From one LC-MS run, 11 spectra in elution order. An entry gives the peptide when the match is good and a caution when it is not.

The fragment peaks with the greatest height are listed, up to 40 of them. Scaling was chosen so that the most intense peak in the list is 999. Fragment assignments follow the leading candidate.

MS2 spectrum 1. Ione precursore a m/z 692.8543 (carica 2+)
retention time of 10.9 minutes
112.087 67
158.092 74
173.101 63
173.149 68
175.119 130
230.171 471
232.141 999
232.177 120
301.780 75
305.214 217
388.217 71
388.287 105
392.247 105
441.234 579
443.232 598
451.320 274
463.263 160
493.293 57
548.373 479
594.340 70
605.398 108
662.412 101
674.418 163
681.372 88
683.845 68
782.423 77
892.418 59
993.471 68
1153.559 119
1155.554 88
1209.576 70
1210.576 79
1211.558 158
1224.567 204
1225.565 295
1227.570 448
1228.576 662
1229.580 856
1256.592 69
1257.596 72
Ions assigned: 175.119 [y1 +R], 232.141 [y2 +G], 892.418 [y8], 993.471 [y9 +T], 392.247 [b1 +(+304.21)-S], 493.293 [b2 +T], 594.340 [b3 +T], 681.372 [b4 +S], 782.423 [b5 +T], 1153.559 [b8 +QQN(+0.98)], 1210.576 [b9 +G], 158.092 [y1-17], 683.845 [parent-18^2], 112.087 [immonium R-17], 305.214 [whole tag]
Proposed peptide: (+304.21)-STTSTQQN(+0.98)GR, 98%
Chemical formula: C48[13C]7H94N16[15N]2O23
Calculated mass: 1383.6915 Da
Share of listed intensity explained: 26%
Cleavages seen: 7 of 9
Observed mass: 1383.694 Da

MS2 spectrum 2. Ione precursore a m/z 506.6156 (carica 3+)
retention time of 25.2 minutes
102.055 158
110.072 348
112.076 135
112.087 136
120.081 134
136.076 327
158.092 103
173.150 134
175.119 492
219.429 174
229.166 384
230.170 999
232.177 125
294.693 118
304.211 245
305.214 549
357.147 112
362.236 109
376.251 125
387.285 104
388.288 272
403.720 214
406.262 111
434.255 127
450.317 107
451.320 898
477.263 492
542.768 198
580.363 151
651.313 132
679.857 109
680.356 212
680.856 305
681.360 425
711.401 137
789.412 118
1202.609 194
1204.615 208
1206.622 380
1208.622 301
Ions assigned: 451.320 [y1 +K(+304.21)], 580.363 [y2 +E], 711.401 [y3 +M], 406.262 [b1 +(+304.21)-T], 403.720 [b4^2 +RED], 789.412 [b4-17], 102.055 [immonium E], 112.087 [immonium R-17], 305.214 [whole tag]
Proposed peptide: (+304.21)-TREDMEK(+304.21) with an M+1 precursor, 95%
Chemical formula: C51[13C]14H111N13[15N]4O21S
Calculated mass: 1515.8212 Da
Share of listed intensity explained: 24%
Cleavages seen: 4 of 6
Observed mass: 1516.825 Da (M+1 peak)

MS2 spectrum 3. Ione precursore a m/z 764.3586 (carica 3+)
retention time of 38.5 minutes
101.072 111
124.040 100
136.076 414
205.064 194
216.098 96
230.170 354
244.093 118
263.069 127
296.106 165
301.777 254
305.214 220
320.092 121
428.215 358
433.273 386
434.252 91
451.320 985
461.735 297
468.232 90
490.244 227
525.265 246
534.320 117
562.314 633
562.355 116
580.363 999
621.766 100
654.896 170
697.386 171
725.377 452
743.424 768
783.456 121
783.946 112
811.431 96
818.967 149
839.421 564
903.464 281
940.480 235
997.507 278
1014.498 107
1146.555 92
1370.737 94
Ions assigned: 451.320 [y1 +K(+304.21)], 580.363 [y2 +E], 743.424 [y3 +Y], 903.464 [y4 +C(+57.02)], 1146.555 [y6 +DQ], 433.273 [b1 +(+304.21)-Q], 562.314 [b2 +E], 725.377 [b3 +Y], 839.421 [b4 +N], 940.480 [b5 +T], 997.507 [b6 +G], 562.355 [y2-18], 1014.498 [y5-17], 534.320 [a2], 697.386 [a3], 811.431 [a4], 205.064 [int(GM(+15.99))], 216.098 [int(NT)], 244.093 [int(DQ)], 263.069 [int(M(+15.99)D)], 320.092 [int(GM(+15.99)D)], 101.072 [immonium Q], 136.076 [immonium Y], 305.214 [whole tag]
Proposed peptide: (+304.21)-QEYNTGM(+15.99)DQC(+57.02)YEK(+304.21) with an M+1 precursor, 99%
Chemical formula: C84[13C]14H150N20[15N]4O34S2
Calculated mass: 2289.0539 Da
Share of listed intensity explained: 72%
Cleavages seen: 11 of 12
Observed mass: 2290.054 Da (M+1 peak)

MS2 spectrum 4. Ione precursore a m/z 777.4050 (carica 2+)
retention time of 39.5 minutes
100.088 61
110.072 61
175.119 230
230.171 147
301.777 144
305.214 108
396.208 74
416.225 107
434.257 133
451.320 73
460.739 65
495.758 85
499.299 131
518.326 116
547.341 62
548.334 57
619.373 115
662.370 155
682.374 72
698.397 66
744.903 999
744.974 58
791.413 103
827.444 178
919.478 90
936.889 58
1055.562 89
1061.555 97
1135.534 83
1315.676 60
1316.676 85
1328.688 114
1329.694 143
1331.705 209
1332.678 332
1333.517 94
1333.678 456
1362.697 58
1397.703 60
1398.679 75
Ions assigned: 175.119 [y1 +R], 434.257 [b1 +(+304.21)-E], 547.341 [b2 +L], 662.370 [b3 +D], 791.413 [b4 +E], 919.478 [b5 +Q], 1061.555 [b7 +AA], 499.299 [y5-64], 698.397 [y7-64], 827.444 [y8-64], 744.903 [parent-64^2], 305.214 [whole tag]
Proposed peptide: (+304.21)-ELDEQAAAVM(+15.99)R with an M+1 precursor, 99%
Chemical formula: C58[13C]7H110N16[15N]2O23S
Calculated mass: 1551.7887 Da
Share of listed intensity explained: 43%
Cleavages seen: 7 of 10
Observed mass: 1552.795 Da (M+1 peak)

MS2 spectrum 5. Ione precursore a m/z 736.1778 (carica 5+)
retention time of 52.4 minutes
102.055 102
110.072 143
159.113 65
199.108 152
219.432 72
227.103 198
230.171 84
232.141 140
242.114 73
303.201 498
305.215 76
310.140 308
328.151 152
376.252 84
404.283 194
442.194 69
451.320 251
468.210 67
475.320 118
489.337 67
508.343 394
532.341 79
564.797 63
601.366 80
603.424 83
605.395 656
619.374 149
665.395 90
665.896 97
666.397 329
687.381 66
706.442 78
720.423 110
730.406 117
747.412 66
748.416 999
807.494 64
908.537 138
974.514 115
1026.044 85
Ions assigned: 451.320 [y1 +K(+304.21)], 508.343 [y2 +G], 605.395 [y3 +P], 303.201 [y3^2], 706.442 [y4 +T], 807.494 [y5 +T], 908.537 [y6 +T], 404.283 [b1 +(+304.21)-V], 475.320 [b2 +A], 532.341 [b3 +G], 619.374 [b4 +S], 748.416 [b5 +E], 974.514 [b7 +PE], 601.366 [b4-18], 730.406 [b5-18], 720.423 [a5], 199.108 [int(PT)], 227.103 [int(EP)], 310.140 [int(PET-18)], 328.151 [int(PET)], 442.194 [int(PTEN)], 102.055 [immonium E], 110.072 [immonium H], 305.215 [whole tag]
Proposed peptide: (+304.21)-VAGSEPETASVSEPTENVEQDAHVTTTPGK(+304.21) with an M+1 precursor, 85%
Chemical formula: C143[13C]14H253N37[15N]4O59
Calculated mass: 3674.8408 Da
Share of listed intensity explained: 77%
Cleavages seen: 12 of 29
Observed mass: 3675.853 Da (M+1 peak)

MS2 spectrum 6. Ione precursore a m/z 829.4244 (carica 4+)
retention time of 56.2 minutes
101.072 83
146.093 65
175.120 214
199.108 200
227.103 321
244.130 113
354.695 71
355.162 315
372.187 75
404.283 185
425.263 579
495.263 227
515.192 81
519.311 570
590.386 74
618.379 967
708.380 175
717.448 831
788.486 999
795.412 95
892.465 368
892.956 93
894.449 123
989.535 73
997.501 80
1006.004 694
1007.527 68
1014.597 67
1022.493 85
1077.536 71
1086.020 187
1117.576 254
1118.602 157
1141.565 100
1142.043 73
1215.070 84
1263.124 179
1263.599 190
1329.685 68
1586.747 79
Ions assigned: 175.120 [y1 +R], 425.263 [y3 +HL], 708.380 [y6 +PAD], 354.695 [y6^2], 795.412 [y7 +S], 892.465 [y8 +P], 495.263 [y9^2 +P], 1117.576 [y11 +AG], 892.956 [y17^2], 1006.004 [y19^2 +PE], 1086.020 [y20^2 +C(+57.02)], 404.283 [b1 +(+304.21)-V], 519.311 [b2 +D], 618.379 [b3 +V], 717.448 [b4 +V], 788.486 [b5 +A], 997.501 [y19-17^2], 590.386 [a3], 199.108 [int(PE-28)], 227.103 [int(PE)], 355.162 [int(PEQ)], 515.192 [int(PEQC(+57.02))], 101.072 [immonium Q]
Proposed peptide: (+304.21)-VDVVAPEQC(+57.02)PEEGRLPDAGPPSPADHLR with an M+2 precursor, 95%
Chemical formula: C136[13C]7H227N39[15N]2O47S
Calculated mass: 3311.6529 Da
Share of listed intensity explained: 82%
Cleavages seen: 15 of 27
Observed mass: 3313.668 Da (M+2 peak)

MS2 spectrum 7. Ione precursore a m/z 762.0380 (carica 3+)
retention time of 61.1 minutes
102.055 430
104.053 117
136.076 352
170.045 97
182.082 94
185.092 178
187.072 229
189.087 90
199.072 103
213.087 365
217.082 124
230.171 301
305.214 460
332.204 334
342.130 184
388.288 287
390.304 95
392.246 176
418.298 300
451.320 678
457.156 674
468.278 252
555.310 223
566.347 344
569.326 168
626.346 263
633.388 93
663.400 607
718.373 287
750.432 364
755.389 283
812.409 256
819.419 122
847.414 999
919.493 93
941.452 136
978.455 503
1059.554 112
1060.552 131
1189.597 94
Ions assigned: 451.320 [y1 +K(+304.21)], 566.347 [y2 +D], 663.400 [y3 +P], 332.204 [y3^2], 750.432 [y4 +S], 392.246 [b1 +(+304.21)-S], 555.310 [b2 +Y], 718.373 [b3 +Y], 847.414 [b4 +E], 978.455 [b5 +M], 819.419 [a4], 185.092 [int(SP)], 213.087 [int(PD)], 342.130 [int(PDE)], 457.156 [int(PDED)], 102.055 [immonium E], 104.053 [immonium M], 136.076 [immonium Y], 305.214 [whole tag]
Proposed peptide: (+304.21)-SYYEMPDEDVSPDK(+304.21) with an M+1 precursor, 99%
Chemical formula: C88[13C]14H153N17[15N]4O35S
Calculated mass: 2282.0910 Da
Share of listed intensity explained: 67%
Cleavages seen: 9 of 13
Observed mass: 2283.092 Da (M+1 peak)

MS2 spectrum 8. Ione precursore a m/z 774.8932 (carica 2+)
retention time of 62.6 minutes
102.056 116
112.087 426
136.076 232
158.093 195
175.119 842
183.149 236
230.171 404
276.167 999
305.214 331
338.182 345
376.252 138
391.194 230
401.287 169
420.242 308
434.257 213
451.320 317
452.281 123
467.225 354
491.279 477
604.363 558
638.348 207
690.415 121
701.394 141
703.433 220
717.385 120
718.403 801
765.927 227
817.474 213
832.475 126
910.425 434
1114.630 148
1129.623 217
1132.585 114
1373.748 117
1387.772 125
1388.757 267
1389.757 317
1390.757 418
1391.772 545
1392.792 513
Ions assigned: 175.119 [y1 +R], 338.182 [y2 +Y], 467.225 [y3 +E], 910.425 [y7], 452.281 [b1 +(+304.21)-F], 638.348 [b3 +AD], 158.093 [y1-17], 102.056 [immonium E], 112.087 [immonium R-17], 136.076 [immonium Y], 305.214 [whole tag]
Proposed peptide: (+304.21)-FADLTNDEYR with an M+1 precursor, 99%
Chemical formula: C62[13C]7H103N15[15N]2O23
Calculated mass: 1546.7588 Da
Share of listed intensity explained: 29%
Cleavages seen: 5 of 9
Observed mass: 1547.772 Da (M+1 peak)

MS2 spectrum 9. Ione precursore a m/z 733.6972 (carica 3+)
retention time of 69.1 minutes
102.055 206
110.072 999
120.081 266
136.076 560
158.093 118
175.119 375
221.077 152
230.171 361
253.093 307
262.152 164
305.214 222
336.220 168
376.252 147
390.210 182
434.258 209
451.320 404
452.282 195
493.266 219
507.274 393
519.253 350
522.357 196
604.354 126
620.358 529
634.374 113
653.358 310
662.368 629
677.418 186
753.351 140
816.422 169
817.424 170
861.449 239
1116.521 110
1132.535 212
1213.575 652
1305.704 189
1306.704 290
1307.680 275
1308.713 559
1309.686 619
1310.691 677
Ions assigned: 175.119 [y1 +R], 262.152 [y2 +S], 753.351 [y6], 507.274 [b2 +(+304.21)-SD], 620.358 [b3 +L], 493.266 [b6^2 +LHD], 158.093 [y1-17], 102.055 [immonium E], 110.072 [immonium H], 120.081 [immonium F], 305.214 [whole tag]
Proposed peptide: (+304.21)-SDLLHDPSFEFTNESR with an M+1 precursor, 85%
Chemical formula: C90[13C]7H145N23[15N]2O33
Calculated mass: 2197.0612 Da
Share of listed intensity explained: 29%
Cleavages seen: 6 of 15
Observed mass: 2198.070 Da (M+1 peak)

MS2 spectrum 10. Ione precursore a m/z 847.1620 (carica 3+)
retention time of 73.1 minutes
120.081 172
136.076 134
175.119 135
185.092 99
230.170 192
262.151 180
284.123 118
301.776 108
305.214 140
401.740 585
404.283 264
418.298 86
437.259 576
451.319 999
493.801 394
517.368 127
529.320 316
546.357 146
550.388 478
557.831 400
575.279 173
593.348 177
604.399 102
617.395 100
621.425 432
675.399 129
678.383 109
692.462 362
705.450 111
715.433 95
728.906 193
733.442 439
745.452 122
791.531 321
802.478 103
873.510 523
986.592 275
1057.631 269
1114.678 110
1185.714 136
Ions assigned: 451.319 [y1 +K(+304.21)], 550.388 [y2 +V], 621.425 [y3 +A], 692.462 [y4 +A], 791.531 [y5 +V], 418.298 [b1 +(+304.21)-L], 546.357 [b2 +Q], 617.395 [b3 +A], 745.452 [b4 +Q], 802.478 [b5 +G], 873.510 [b6 +A], 986.592 [b7 +L], 1057.631 [b8 +A], 604.399 [y3-17], 305.214 [whole tag]
Proposed peptide: (+304.21)-LQAQGALAGASTTSSVVAAVK(+304.21) with an M+1 precursor, 99%
Chemical formula: C98[13C]14H194N26[15N]4O35
Calculated mass: 2537.4674 Da
Share of listed intensity explained: 45%
Cleavages seen: 13 of 20
Observed mass: 2538.464 Da (M+1 peak)

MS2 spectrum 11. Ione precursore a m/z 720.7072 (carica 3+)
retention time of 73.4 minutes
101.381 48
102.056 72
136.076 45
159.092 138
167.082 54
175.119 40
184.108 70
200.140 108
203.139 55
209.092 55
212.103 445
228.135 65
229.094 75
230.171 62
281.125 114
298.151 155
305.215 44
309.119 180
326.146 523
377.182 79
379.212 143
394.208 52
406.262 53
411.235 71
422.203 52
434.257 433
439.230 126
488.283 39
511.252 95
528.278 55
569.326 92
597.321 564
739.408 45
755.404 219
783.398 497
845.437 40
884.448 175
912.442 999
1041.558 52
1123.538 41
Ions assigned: 175.119 [y1 +R], 488.283 [y4 +ALE], 845.437 [y7 +LED], 1041.558 [y9 +PV], 379.212 [b4^2], 739.408 [b4-18], 102.056 [immonium E], 305.215 [whole tag]
Proposed peptide: (+304.21)-HSIDMETPVLEDALER with an M+1 precursor, 60%
Observed mass: 2159.100 Da (M+1 peak)

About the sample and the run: In terms of species, the sample is from Arabidopsis thaliana. The study asks how autophagy contributes to acquired thermotolerance in Arabidopsis lacking the HSP70 co-chaperone FES1a. atg7 and atg7 fes1a seedlings were heat-acclimated, exposed to lethal heat stress and allowed to recover for 24 h, with unstressed seedlings as controls, in three biological replicates. Proteomes were compared by TMT quantitative proteomics. Sample details: material: seedlings; medium: MS solid medium. enzyme=trypsin. The peptide ions were fragmented by HCD; the mass spectrometer was Q Exactive HF.